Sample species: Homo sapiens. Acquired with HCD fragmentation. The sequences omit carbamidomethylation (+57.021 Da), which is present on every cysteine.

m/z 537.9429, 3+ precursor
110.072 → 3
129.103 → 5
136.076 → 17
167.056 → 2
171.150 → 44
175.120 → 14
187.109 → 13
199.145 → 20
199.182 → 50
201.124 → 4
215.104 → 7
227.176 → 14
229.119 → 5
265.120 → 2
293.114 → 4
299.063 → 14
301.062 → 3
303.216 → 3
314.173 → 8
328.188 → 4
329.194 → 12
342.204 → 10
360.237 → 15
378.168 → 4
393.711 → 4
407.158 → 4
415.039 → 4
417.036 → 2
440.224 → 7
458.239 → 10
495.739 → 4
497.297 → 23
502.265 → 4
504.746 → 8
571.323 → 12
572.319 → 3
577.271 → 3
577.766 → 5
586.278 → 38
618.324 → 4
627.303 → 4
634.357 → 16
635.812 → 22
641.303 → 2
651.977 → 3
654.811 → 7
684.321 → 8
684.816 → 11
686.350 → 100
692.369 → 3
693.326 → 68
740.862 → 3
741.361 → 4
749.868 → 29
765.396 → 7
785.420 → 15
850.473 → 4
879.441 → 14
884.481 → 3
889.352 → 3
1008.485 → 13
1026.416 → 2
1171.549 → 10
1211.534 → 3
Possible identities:
- ILDVYENMHHGKR	confident
Molecular formula: C70H110N22O20S | Calculated monoisotopic mass: 1610.7987 Da | Share of listed intensity explained: 61% | Cleavages seen: 12 of 12 | Taxon: Homo sapiens | Observed mass: 1610.807 Da | Order not shown by the fragments: none
Peak annotations: y(1) at 175.120; y(2) at 303.216; y(3) at 360.237; y(4) at 497.297; y(5) at 634.357; y(6) at 765.396; y(7) at 879.441; y(7)++ at 440.224; y(8) at 1008.485; y(8)++ at 504.746; y(9) at 1171.549; y(9)++ at 586.278; y(10)++ at 635.812; y(11)++ at 693.326; y(12)++ at 749.868; b(2) at 227.176; b(3) at 342.204; y(8)-H2O++ at 495.739; y(9)-H2O++ at 577.271; y(9)-NH3++ at 577.766; y(10)-NH3++ at 627.303; y(11)-H2O++ at 684.321; y(11)-NH3++ at 684.816; y(12)-H2O++ at 740.862; y(12)-NH3++ at 741.361; a(2) at 199.182; int DV-CO at 187.109; int LD-CO at 201.124; int DV at 215.104; int LD at 229.119; int YE-CO at 265.120; int YE at 293.114; int LDV at 328.188; int DVY at 378.168; int YEN at 407.158; imm H at 110.072; imm Y at 136.076